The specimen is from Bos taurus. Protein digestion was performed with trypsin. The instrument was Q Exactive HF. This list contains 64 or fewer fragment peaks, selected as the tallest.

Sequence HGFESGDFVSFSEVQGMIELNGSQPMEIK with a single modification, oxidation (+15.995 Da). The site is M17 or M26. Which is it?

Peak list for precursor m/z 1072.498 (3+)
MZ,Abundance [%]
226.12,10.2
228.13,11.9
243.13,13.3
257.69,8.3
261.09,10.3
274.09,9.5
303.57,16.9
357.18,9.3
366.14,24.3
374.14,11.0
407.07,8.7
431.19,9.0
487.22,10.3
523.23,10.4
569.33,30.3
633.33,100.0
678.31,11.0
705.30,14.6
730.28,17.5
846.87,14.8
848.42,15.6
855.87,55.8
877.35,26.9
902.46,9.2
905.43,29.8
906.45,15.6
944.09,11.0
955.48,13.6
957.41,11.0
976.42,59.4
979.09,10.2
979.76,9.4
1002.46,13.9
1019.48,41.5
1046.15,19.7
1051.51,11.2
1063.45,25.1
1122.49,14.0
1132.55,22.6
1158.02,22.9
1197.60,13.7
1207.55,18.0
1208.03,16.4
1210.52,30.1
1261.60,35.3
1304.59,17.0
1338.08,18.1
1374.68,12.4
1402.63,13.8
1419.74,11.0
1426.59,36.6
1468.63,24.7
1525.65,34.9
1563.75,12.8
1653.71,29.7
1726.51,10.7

It is on M26, making the peptide HGFESGDFVSFSEVQGMIELNGSQPM(+15.99)EIK. Placement on M26 fits y5 at 633.33, y9 at 1019.48 and y11 at 1261.60; placement on M17 does not.

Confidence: secure, 99%
Explained peaks: 633.33 y5, 848.42 y7, 905.43 y8, 1019.48 y9, 1132.55 y10, 1261.60 y11, 1374.68 y12, 730.28 b7, 877.35 b8, 976.42 b9, 1063.45 b10, 1210.52 b11, 1426.59 b13, 1525.65 b14, 1653.71 b15, 855.87 b16^2, 569.33 y5-CH4SO, 955.48 y9-CH4SO, 1002.46 y9-NH3, 523.23 b10-H2O^2, 846.87 b16-H2O^2, 226.12 internal QP, 228.13 internal VQ, 243.13 internal IE, 357.18 internal EVQ, 374.14 internal PM(+15.99)E, 487.22 internal PM(+15.99)EI